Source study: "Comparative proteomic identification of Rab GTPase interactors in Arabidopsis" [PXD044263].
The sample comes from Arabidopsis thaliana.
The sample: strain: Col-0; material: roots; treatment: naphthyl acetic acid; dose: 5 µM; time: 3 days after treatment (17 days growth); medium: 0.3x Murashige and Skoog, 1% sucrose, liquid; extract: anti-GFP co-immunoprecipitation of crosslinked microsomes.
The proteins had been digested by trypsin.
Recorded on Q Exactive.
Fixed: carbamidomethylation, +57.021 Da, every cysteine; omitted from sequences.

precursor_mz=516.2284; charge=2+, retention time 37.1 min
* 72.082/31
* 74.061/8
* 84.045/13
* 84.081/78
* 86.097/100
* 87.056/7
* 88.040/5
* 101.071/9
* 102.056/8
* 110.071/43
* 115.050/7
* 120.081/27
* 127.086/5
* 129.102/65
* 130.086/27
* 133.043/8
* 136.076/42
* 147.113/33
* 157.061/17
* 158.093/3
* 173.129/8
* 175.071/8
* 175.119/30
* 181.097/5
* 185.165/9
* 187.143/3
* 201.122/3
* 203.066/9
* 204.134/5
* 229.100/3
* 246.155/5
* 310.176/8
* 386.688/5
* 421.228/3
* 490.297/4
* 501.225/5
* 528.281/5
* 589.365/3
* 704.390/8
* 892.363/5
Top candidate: SDGPM[Oxidation]AFYK, confident, 99%
Modified residues: oxidation on M5
Elemental formula: C46H66N10O15S
Intensity explained: 47%
Cleavages seen: 5 of 8
Source protein: Mitochondrial uncoupling protein 1 (PUMP1, O81845)
Protein positions: 262-270
Organism: Arabidopsis thaliana
Residues whose order the peaks leave open: S1-D2, P4-M5, A6-F7
What each peak is: 84.081 (immonium K-NH3), 88.040 (immonium D), 120.081 (immonium F), 129.102 (y1-H2O), 130.086 (y1-NH3), 136.076 (immonium Y), 147.113 (y1), 175.071 (a2), 203.066 (b2), 310.176 (y2), 386.688 (y6^2), 528.281 (y4)